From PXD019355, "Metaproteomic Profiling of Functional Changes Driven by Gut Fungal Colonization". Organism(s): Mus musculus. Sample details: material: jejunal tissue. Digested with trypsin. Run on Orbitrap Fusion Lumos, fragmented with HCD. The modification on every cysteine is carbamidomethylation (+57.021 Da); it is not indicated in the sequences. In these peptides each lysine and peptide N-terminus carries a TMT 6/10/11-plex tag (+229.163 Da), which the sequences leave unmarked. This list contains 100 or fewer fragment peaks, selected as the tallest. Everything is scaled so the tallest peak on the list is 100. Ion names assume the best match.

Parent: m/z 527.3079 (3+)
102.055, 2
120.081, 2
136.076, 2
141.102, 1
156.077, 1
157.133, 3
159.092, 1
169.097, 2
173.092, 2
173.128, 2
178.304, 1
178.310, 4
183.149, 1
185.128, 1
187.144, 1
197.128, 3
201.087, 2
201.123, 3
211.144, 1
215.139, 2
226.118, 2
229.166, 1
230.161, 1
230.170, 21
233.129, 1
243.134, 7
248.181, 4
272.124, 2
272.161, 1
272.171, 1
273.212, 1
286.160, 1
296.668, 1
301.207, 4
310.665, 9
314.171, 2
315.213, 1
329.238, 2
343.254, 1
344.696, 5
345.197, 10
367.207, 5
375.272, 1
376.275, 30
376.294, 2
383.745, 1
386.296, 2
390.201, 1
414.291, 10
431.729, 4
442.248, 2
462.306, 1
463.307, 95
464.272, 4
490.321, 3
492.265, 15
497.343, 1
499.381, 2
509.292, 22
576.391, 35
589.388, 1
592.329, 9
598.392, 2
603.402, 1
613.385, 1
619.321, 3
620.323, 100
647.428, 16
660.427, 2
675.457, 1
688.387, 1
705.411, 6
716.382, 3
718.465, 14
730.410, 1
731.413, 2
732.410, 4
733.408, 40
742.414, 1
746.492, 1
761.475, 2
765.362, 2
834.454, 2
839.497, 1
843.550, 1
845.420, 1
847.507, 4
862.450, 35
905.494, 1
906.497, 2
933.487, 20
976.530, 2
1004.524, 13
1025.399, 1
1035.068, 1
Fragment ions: 102.055 -> Imm-E | 120.081 -> Imm-F | 157.133 -> AI-CO internal | 173.092 -> EA-CO internal | 173.128 -> IS-CO internal | 185.128 -> AI internal | 201.087 -> EA internal | 201.123 -> IS internal | 215.139 -> IE-CO internal | 230.170 -> whole tag | 243.134 -> IE internal | 272.124 -> EAA internal | 272.161 -> AIS internal | 314.171 -> IEA internal | 315.213 -> y4-H2O^2 | 345.197 -> b1 | 376.275 -> y1 | 463.307 -> y2 | 464.272 -> a2 | 492.265 -> b2 | 576.391 -> y3 | 592.329 -> a3 | 620.323 -> b3 | 647.428 -> y4 | 705.411 -> a4 | 716.382 -> b4-NH3 | 718.465 -> y5 | 733.408 -> b4 | 834.454 -> a5 | 845.420 -> b5-NH3 | 847.507 -> y6 | 862.450 -> b5 | 905.494 -> a6 | 933.487 -> b6 | 976.530 -> a7 | 1004.524 -> b7
What it could be: {"DFQIEAAISK": "confident"}
PTMs: only the fixed ones
Calculated mass: 1578.9023 Da
Precursor mass error: -0.3 ppm
Explained intensity: 78%
Species: Mus musculus
Measured neutral mass: 1578.902 Da
Stretches of unproven order: none